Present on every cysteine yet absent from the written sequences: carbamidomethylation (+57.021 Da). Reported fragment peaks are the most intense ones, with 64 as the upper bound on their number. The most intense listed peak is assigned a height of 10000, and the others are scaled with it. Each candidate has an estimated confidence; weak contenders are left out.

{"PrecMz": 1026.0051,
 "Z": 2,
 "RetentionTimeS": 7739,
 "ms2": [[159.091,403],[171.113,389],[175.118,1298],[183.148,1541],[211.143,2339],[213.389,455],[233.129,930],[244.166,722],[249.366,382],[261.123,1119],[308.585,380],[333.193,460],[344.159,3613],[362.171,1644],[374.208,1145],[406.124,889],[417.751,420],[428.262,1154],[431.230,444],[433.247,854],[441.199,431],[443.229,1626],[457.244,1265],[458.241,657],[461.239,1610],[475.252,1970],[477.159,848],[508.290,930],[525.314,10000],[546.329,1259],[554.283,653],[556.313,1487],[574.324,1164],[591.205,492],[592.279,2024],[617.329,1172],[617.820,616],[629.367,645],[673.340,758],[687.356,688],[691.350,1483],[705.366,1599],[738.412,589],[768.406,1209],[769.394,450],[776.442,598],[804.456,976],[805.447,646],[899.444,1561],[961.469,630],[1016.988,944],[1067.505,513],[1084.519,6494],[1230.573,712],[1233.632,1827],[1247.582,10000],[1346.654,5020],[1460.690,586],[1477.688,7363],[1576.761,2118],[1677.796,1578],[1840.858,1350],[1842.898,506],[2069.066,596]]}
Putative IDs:
1. LPYTVMVYGQMNEPPGVR	0.99
Mods: none | Calculated monoisotopic mass: 2050.0016 Da | Precursor mass error: -2.9 ppm | Matched intensity: 79% | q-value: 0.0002 | Protein's organism: Aquifex aeolicus | Measured neutral mass: 2049.996 Da | Order taken from the database: L1-P2, G9-Q10, N12-E13, P15-V17
Peak labels:
175.118	y1
183.148	a2
211.143	b2
233.129	internal-PY-CO
261.123	internal-PY
344.159	internal-PYT-H2O
362.171	internal-PYT
374.208	b3
428.262	y4
431.230	internal-TVMV
457.244	b4-H2O
461.239	internal-PYTV
475.252	b4
508.290	y5-NH3
525.314	y5
546.329	a5
556.313	b5-H2O
574.324	b5
592.279	internal-PYTVM
687.356	b6-H2O
691.350	internal-PYTVMV
705.366	b6
768.406	y7
899.444	y8
1016.988	p-H2O²⁺
1067.505	y10-NH3
1084.519	y10
1230.573	y11-NH3
1247.582	y11
1346.654	y12
1477.688	y13
1576.761	y14
1677.796	y15
1840.858	y16

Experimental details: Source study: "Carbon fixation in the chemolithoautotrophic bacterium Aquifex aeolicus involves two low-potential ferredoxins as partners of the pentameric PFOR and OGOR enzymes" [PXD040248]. Taxonomy: Aquifex aeolicus. The sample was digested using trypsin. Note that the data were acquired on Q Exactive with HCD fragmentation.